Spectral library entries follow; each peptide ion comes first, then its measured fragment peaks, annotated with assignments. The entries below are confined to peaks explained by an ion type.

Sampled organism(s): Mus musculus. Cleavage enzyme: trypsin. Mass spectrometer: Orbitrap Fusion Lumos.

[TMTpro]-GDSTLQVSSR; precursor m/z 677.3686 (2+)
877.472 [100%] y8,
175.118 [42%] y1,
665.341 [37%] b4,
906.486 [31%] b6,
477.262 [28%] b2,
778.425 [22%] b5,
362.235 [19%] b1,
760.414 [14%] b5-H2O,
245.123 [14%] y2-NH3,
647.330 [13%] b4-H2O,
689.390 [13%] y6,
1005.551 [12%] b7,
158.091 [10%] y1-NH3,
576.308 [9%] y5,
332.155 [9%] y3-NH3,
750.431 [9%] a5,
349.182 [9%] y3,
992.498 [9%] y9,
242.148 [9%] LQ internal,
305.214 [8%] tag ion,
262.151 [8%] y2,
790.446 [7%] y7,
112.086 [5%] Imm-R-NH3
Probability correct: 99%

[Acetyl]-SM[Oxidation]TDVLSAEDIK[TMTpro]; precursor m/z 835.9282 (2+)
493.159 [100%] b4,
451.319 [95%] y1,
259.074 [90%] b2-H2O,
475.149 [72%] b4-H2O,
966.541 [57%] y6,
564.404 [48%] y2,
592.228 [37%] b5,
808.473 [32%] y4,
1079.625 [31%] y7,
879.509 [29%] y5,
679.430 [29%] y3,
277.085 [23%] b2,
360.122 [21%] b3-H2O,
364.117 [15%] M[Oxidation]TD internal,
378.132 [15%] b3,
574.217 [12%] b5-H2O,
305.214 [10%] tag ion,
249.090 [8%] a2,
948.531 [7%] y6-H2O,
346.106 [7%] M[Oxidation]TD-H2O internal,
463.185 [6%] M[Oxidation]TDV internal,
564.233 [6%] a5,
790.460 [6%] y4-H2O,
316.150 [5%] TDV internal,
1178.695 [5%] y8,
705.312 [5%] b6,
1061.616 [5%] y7-H2O,
350.137 [4%] a3,
217.081 [3%] TD internal,
687.300 [3%] b6-H2O,
403.146 [2%] SAED internal,
215.102 [2%] DV internal,
429.161 [2%] b4-CH4SO,
465.166 [2%] a4,
201.123 [2%] LS internal,
298.139 [2%] TDV-H2O internal,
316.114 [2%] AED internal,
288.118 [2%] SAE internal,
1293.729 [2%] y9
Probability correct: 99%